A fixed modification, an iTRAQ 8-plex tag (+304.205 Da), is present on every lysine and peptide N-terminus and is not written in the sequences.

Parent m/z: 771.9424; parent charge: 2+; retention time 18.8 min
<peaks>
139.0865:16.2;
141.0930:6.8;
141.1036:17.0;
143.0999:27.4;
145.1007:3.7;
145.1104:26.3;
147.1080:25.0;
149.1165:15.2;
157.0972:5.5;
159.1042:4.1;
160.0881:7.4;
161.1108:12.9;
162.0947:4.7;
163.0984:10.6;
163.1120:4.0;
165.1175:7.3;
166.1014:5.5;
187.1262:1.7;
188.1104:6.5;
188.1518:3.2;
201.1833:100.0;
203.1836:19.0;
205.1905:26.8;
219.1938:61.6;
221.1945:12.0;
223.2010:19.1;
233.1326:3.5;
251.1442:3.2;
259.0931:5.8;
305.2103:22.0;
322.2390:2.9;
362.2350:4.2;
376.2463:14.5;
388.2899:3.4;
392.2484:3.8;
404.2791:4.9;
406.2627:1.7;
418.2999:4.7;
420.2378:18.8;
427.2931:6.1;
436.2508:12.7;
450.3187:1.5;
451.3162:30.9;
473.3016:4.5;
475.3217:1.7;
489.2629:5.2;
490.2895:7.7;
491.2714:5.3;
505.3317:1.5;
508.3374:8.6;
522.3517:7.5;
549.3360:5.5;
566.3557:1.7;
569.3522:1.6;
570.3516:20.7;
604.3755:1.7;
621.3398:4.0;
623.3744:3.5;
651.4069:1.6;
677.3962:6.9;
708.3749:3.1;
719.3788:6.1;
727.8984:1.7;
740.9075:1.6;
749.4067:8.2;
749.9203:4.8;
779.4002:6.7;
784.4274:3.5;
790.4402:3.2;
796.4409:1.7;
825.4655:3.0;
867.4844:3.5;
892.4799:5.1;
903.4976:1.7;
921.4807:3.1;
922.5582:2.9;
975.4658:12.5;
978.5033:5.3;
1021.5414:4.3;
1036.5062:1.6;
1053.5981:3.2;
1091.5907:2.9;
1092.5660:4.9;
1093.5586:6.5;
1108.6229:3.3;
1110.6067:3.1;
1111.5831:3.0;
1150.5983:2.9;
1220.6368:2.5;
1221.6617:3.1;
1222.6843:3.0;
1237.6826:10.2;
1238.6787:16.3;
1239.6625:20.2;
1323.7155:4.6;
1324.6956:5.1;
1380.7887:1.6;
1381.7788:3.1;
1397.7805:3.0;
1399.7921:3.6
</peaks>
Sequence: ANMSALEAK - 90%
Molecular formula: C52[13C]14H115N17[15N]2O20S; Calculated monoisotopic mass: 1541.8697 Da; Error: +0.4 ppm; Intensity explained: 14%; Backbone bonds with an ion: 8 of 8; From protein: Myosin-9 (A0A3Q1ETH2); Residues: 1803-1811; Species: Acanthochromis polyacanthus; Stretches of unproven order: none
Explained peaks: {"305.2103": "tag ion", "376.2463": "b1", "451.3162": "y1", "490.2895": "b2", "505.3317": "y2-NH3", "522.3517": "y2", "621.3398": "b3", "651.4069": "y3", "708.3749": "b4", "779.4002": "b5", "892.4799": "b6", "922.5582": "y6", "1021.5414": "b7", "1053.5981": "y7", "1092.5660": "b8", "1150.5983": "y8-NH3"}

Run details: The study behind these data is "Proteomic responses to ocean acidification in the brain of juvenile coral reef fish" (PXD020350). Source organism: Acanthochromis polyacanthus. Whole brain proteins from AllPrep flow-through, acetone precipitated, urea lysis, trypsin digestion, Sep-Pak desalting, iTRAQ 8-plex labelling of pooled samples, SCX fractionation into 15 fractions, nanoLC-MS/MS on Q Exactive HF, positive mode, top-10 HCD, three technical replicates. Conditions of this sample: material: whole brain; time: juvenile, 5 weeks old; extract: protein, tryptic peptides, SCX fractionated; mixed channels: control and elevated CO2 (short-term, long-term, inter-generational) for sensitive and tolerant parental phenotypes. Digestion enzyme: trypsin. Mass spectrometer used: Q Exactive HF.